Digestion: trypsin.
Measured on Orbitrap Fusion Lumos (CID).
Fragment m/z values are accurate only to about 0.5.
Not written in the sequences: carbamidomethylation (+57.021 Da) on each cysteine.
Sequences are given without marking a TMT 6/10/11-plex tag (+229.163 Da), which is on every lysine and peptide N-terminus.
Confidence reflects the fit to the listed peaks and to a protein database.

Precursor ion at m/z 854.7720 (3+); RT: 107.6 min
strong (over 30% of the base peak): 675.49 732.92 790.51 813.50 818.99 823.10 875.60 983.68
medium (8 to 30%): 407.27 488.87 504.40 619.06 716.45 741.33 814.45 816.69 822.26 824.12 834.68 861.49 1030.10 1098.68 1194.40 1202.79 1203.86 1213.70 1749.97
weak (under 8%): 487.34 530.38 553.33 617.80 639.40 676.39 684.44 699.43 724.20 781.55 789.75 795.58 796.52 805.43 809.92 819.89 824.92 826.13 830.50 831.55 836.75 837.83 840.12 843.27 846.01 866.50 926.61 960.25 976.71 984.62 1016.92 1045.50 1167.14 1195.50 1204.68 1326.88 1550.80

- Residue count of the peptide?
  18 residues long.

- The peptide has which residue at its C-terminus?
  It is arginine (R).

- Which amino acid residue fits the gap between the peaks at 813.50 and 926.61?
  Taking the difference yields 113.11, in agreement with leucine or isoleucine (L/I), residue mass 113.08.

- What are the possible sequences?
  FKIEEEDDDGIPPDSLER
How sure: confident, 99%

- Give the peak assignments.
  y7 (813.50), b10++ (818.99), b11++ (875.60), b9++ (790.51), b8++ (732.92), y9 (983.68), b7++ (675.49), y4 (504.40), b11 (1749.97), y7 isotope (814.45), y11 (1213.70), b4++ (488.87), y10 (1098.68), y6 (716.45), b17++ (1194.40), b14++ (1030.10), y7++ (407.27), b9-H2O++ (781.55), y6-NH3 (699.43), y7-NH3 (796.52), b11-H2O++ (866.50), y9 isotope (984.62), y7-H2O (795.58), y8 (926.61), y4-NH3 (487.34), b4 (976.71)

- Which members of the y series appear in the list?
  y4, y6, y7, y8, y9, y10 and y11.

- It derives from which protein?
  Zinc finger BED domain-containing protein 4 (ZBED4, O75132), residues 22 to 39.